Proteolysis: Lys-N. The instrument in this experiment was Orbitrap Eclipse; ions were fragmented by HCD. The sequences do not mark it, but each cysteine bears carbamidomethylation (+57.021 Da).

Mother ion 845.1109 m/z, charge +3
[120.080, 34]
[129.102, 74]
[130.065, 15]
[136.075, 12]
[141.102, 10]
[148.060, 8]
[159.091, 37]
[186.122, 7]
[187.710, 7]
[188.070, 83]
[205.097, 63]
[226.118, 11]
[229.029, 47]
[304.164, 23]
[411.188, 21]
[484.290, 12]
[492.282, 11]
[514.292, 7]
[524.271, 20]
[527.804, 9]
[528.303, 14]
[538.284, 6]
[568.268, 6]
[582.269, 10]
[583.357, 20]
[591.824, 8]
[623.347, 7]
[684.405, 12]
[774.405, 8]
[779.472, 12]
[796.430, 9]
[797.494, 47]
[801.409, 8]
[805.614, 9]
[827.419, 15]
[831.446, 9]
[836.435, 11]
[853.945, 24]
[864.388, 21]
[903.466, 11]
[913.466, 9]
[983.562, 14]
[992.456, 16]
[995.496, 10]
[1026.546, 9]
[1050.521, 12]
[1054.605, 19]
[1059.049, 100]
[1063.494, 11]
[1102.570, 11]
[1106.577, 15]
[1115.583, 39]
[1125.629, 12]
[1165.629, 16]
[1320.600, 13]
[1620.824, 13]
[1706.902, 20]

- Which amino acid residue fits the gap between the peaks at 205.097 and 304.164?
  Measured gap 99.067 versus residue mass 99.068: a match to valine (V).

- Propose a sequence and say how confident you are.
  KAGQVVTIWAAGAGATHSPPTDLVW [99%]

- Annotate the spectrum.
  1059.049 [b22++], 205.097 [y1+], 797.494 [b8+], 1115.583 [b23++], 159.091 [immonium W], 120.080 [b3-H2O++], 853.945 [b18++], 304.164 [y2+], 411.188 [internal-PPTD], 1706.902 [b18+], 583.357 [b6+], 524.271 [internal-PPTDL], 1054.605 [b10+], 1165.629 [b12-NH3+], 1106.577 [b23-H2O++], 827.419 [y7+], 983.562 [b9+], 684.405 [b7+], 484.290 [b5+], 779.472 [b8-H2O+], 1125.629 [b11+], 1050.521 [b22-NH3++], 492.282 [b9++], 527.804 [b10++], 591.824 [b12++]

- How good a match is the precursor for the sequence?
  The calculated m/z comes out at 845.1114, for an error of -0.6 ppm.

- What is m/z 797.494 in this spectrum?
  It is b8+ at m/z 797.494: the first 8 residues (KAGQVVTI), charge 1+.

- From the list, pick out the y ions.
  y1, y2 and y7.

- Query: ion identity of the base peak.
  m/z 1059.049 is due to b22++, that is, the first 22 residues (KAGQVVTIWAAGAGATHSPPTD), charge 2+.